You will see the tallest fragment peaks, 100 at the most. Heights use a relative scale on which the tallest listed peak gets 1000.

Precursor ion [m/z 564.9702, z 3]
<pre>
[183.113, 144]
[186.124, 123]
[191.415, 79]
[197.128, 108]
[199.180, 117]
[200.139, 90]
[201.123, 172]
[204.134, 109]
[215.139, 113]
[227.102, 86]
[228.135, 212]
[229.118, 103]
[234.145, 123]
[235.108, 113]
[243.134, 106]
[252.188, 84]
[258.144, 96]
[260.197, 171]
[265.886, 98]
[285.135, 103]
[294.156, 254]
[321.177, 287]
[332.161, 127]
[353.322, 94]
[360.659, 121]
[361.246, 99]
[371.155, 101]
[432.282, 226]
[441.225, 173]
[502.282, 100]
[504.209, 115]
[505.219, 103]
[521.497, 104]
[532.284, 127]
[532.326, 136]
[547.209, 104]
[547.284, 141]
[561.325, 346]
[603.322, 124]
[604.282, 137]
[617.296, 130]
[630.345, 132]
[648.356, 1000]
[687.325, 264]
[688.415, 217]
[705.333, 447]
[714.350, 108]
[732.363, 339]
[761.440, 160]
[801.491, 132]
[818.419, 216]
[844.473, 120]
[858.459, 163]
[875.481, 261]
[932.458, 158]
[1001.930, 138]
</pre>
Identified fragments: y2 +LK = 260.197, y3 +T = 361.246, y4 +A = 432.282, y5 +E = 561.325, y6 +S = 648.356, y7 +L = 761.440, y8 +N = 875.481, b3 +GVH = 294.156, b4 +F = 441.225, b5 +Y = 604.282, b6 +T = 705.333, b7 +L = 818.419, b8 +N = 932.458, y6-H2O = 630.345, y8-NH3 = 858.459, b6-H2O = 687.325, internal LS-H2O = 183.113, internal TL-H2O = 197.128, internal LN-CO = 200.139, internal LS = 201.123, internal TL = 215.139, internal LN = 228.135, internal HF = 285.135
Proposed peptides: {"GVHFYTLNLSEATLK": "firm"}
Modifications: none
Theoretical neutral mass: 1691.8883 Da
Precursor error: +0.3 ppm
Intensity explained: 55%
Bond coverage: 11 of 14
Precursor neutral mass: 1691.889 Da
Likely co-fragmented peptide: M[Oxidation]DQLIQLVEATQQR, charge 3, m/z 563.63; its peaks: b4 = 504.209, y4 = 532.284, y5 = 603.322, b5 = 617.296, y6 = 732.363

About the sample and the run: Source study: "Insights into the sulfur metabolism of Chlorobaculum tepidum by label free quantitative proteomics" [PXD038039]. Sample: Chlorobaculum tepidum TLS. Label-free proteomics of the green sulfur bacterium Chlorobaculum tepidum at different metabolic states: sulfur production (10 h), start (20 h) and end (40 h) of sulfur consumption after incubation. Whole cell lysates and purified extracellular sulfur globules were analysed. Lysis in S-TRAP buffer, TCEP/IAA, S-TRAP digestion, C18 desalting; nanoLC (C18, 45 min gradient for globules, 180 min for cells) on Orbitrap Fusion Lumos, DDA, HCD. Sample conditions: material: whole cell lysate; time: 20 hours post incubation. Protease: trypsin. The fragmentation method was HCD.